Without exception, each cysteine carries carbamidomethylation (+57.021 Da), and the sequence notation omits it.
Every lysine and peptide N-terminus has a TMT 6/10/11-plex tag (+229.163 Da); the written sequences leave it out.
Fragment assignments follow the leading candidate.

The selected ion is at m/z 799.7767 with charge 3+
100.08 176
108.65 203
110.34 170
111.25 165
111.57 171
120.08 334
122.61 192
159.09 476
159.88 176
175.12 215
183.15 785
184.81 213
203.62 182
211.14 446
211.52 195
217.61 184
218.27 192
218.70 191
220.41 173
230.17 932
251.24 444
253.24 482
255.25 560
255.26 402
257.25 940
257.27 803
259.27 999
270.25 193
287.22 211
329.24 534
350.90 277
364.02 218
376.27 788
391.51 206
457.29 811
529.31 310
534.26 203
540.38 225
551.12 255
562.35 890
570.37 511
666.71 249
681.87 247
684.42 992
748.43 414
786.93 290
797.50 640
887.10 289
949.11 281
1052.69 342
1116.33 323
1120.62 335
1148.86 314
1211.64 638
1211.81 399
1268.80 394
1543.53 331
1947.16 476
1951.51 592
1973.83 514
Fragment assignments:
y1 376.27
y2 562.35
y3 748.43
b1 329.24
b2 457.29
b3 570.37
b4 684.42
b5 797.50
b9 1211.64
immonium W 159.09
tag ion 230.17
Top hit: VQLNLQGNDPIVEWWK
Reliability: 0.99
Modified residues: only the fixed ones
Molecular formula: C106[13C]8H175N25[15N]2O29
Theoretical neutral mass: 2396.3258 Da
Backbone bonds with an ion: 9 of 15
Protein match: Piezo-type mechanosensitive ion channel component (MGAL_10B036906, A0A8B6E403)
Order not shown by the fragments: Q6-D9, P10-E13

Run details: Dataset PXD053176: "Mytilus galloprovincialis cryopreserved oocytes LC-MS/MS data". The sample was taken from Mytilus galloprovincialis. The sample: material: oocytes; multiplexed conditions: seawater control, DMSO 1.5 M, ethylene glycol 1.5 M, each cryoprotectant with flash freezing or monitored slow freezing; fraction: 7. Proteolysis was carried out with trypsin. Data were collected on LTQ Orbitrap Elite.